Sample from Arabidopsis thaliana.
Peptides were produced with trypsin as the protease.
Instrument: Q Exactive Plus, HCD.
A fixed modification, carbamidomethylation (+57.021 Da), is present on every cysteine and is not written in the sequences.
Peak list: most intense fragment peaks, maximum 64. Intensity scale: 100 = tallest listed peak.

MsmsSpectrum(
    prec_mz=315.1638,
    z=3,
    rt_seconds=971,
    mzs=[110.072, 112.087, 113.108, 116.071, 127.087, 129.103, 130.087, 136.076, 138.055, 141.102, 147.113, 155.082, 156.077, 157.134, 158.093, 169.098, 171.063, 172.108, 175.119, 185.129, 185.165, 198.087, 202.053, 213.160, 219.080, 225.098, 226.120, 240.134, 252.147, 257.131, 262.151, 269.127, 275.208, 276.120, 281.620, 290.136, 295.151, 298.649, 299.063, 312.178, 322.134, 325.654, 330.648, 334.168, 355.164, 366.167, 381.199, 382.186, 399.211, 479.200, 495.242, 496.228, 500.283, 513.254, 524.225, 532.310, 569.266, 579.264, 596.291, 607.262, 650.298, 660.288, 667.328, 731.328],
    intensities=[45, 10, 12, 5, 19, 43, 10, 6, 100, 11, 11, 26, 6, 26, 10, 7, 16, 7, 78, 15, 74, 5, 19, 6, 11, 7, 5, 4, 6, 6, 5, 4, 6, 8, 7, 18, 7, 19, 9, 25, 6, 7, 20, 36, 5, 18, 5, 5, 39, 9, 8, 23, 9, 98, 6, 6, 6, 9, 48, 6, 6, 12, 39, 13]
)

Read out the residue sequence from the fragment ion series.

Precursor record: m/z 315.1638 | charge 3+ | neutral mass 942.470 Da.

The y-ion series, read from the C-terminus, with a start of 19.018 (water plus a proton):
y1 175.119: +156.101 = R
y2 312.178: +137.059 = H
y3 399.211: +87.033 = S
y4 513.254: +114.043 = N
y5 660.288: +147.034 = M(+15.99)
y6 731.328: +71.040 = A
Gap from the last y ion to MH+: 212.15 = a gap consistent with L/I + V

Putting the steps together: <gap 212.15>AM(ox)NSHR. This is not a full sequence.

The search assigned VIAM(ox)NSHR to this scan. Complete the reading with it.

The gap of 212.15 is VI, calculated 212.152.
The whole peptide comes to 942.471 Da, against 942.470 measured.

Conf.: secure
Peaks accounted for:
- 175.119: y1 +R
- 312.178: y2 +H
- 399.211: y3 +S
- 513.254: y4 +N
- 257.131: y4++
- 660.288: y5 +M(ox)
- 330.648: y5++
- 731.328: y6 +A
- 366.167: y6++
- 213.160: b2 +VI
- 158.093: y1-NH3
- 295.151: y2-NH3
- 381.199: y3-H2O
- 382.186: y3-NH3
- 495.242: y4-H2O
- 496.228: y4-NH3
- 596.291: y5-CH4SO
- 298.649: y5-CH4SO++
- 322.134: y5-NH3++
- 667.328: y6-CH4SO
- 334.168: y6-CH4SO++
- 185.165: a2
- 157.134: internal IA-CO
- 185.129: internal IA
- 219.080: internal AM(ox)
- 225.098: internal SH
- 110.072: H immonium
- 112.087: R-NH3 immonium